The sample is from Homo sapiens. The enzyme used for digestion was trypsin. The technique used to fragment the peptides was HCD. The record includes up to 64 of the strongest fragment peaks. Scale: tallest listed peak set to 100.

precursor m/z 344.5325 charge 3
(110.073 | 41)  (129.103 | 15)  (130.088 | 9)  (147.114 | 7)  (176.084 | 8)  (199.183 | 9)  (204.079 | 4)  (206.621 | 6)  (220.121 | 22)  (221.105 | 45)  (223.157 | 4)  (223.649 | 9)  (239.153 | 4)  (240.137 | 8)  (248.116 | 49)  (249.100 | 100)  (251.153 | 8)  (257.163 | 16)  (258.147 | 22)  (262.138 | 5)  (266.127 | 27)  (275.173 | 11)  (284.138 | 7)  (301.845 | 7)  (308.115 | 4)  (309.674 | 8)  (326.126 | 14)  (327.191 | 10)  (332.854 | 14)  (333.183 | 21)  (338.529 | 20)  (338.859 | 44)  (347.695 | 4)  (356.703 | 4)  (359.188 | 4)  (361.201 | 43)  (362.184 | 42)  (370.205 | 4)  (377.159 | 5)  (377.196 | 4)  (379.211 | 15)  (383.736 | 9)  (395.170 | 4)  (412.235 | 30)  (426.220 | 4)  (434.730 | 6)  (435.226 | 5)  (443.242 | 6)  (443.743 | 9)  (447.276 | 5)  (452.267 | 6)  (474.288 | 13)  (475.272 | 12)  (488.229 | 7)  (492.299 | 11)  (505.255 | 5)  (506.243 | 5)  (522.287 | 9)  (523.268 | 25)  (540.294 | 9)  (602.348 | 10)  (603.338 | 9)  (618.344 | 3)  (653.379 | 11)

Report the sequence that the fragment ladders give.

For the precursor at m/z 344.5325 in charge state 3+, the neutral mass is 1030.576 Da.

From the C-terminus, the y series, with water plus one proton (19.018) as its origin:
y1 147.114: +128.096 = K
y2 275.173: +128.059 = Q
y3 412.235: +137.062 = H
y4 540.294: +128.059 = Q
y5 653.379: +113.085 = L/I
From the final y ion to the whole peptide (MH+): 378.20 = a gap, left open

b ions, from the N-terminus, starting at a proton (1.007):
b2 266.127: +265.120 = a gap that may be H + Q (this step gives no order)
b3 379.211: +113.084 = L/I
b4 492.299: +113.088 = L/I

What the steps support is [265.120 Da]LLQHQK; they leave the rest open. Mass does not tell L from I, so L stands for either.

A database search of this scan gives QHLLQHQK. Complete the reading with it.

265.120 Da is QH, whose residues add up to 265.117.
Its calculated mass is 1030.567 Da, and the precursor gives 1030.576.

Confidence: 99%
Ions assigned: 110.073 (Imm-H), 129.103 (y1-H2O), 130.088 (y1-NH3), 147.114 (y1), 206.621 (y3++), 223.157 (internal HL-CO), 248.116 (b2-H2O), 249.100 (b2-NH3), 251.153 (internal HL), 257.163 (y2-H2O), 258.147 (y2-NH3), 262.138 (y4-NH3++), 266.127 (b2), 275.173 (y2), 301.845 (y7+++), 327.191 (y5++), 338.529 (precursor-H2O+++), 338.859 (precursor-NH3+++), 361.201 (b3-H2O), 362.184 (b3-NH3), 370.205 (b6-H2O++), 379.211 (b3), 383.736 (y6++), 412.235 (y3), 434.730 (b7-NH3++), 443.242 (b7++), 452.267 (y7++), 474.288 (b4-H2O), 475.272 (b4-NH3), 492.299 (b4), 523.268 (y4-NH3), 540.294 (y4), 602.348 (b5-H2O), 653.379 (y5)